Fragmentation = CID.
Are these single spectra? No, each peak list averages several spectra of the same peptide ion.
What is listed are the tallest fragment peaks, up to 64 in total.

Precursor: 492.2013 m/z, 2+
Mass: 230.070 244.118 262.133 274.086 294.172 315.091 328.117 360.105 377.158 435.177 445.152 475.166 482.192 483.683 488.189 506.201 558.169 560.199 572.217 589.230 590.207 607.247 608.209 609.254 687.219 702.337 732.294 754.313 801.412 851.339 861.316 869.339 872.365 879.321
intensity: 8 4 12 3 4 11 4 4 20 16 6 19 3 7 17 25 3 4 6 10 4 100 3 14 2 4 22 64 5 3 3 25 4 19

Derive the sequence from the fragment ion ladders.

The precursor, m/z 492.2013 with charge state 2+, has neutral mass 982.388 Da.

From the C-terminus, the y series, with water plus one proton (19.018) as its origin:
y2 262.133: +243.115 = a gap consistent with D + K, or G + W, or R + S
y4 506.201: +244.068 = a gap consistent with D + E
y6 754.313: +248.112 = a gap consistent with F + T
y7 869.339: +115.026 = D
Subtracting the last y ion from MH+: 114.06 = N

We read the b series from the N-terminus, starting from a proton (1.007):
b2 230.070: +229.063 = a gap consistent with D + N
b3 377.158: +147.088 = F
b5 607.247: +230.089 = a gap consistent with E + T, or M + V
(MH+ - H2O) less the final b ion: 358.14 = residues not identified by this step

Given the precursor mass, the b ion at 377.158 and the y ion at 506.201 break bonds that are 101.04 apart: T
Given the precursor mass, the b ion at 607.247 and the y ion at 506.201 break bonds that are 129.05 apart: E
Given the precursor mass, the b ion at 607.247 and the y ion at 262.133 break bonds that are 115.02 apart: D

That gives NDFTED[243.115]; these steps do not settle the rest.

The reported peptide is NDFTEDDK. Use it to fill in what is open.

DK weighs 243.122, for the gap of 243.115.
Total: 982.388 Da calculated, 982.388 Da from the precursor.

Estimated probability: 0.99
Fragment matches: 230.070 [b2] | 244.118 [y2-H2O] | 262.133 [y2] | 360.105 [b3-NH3] | 377.158 [b3] | 435.177 [y7 2+] | 483.683 [precursor-NH3 2+] | 488.189 [y4-H2O] | 506.201 [y4] | 589.230 [b5-H2O] | 590.207 [b5-NH3] | 607.247 [b5] | 754.313 [y6] | 851.339 [y7-H2O] | 869.339 [y7]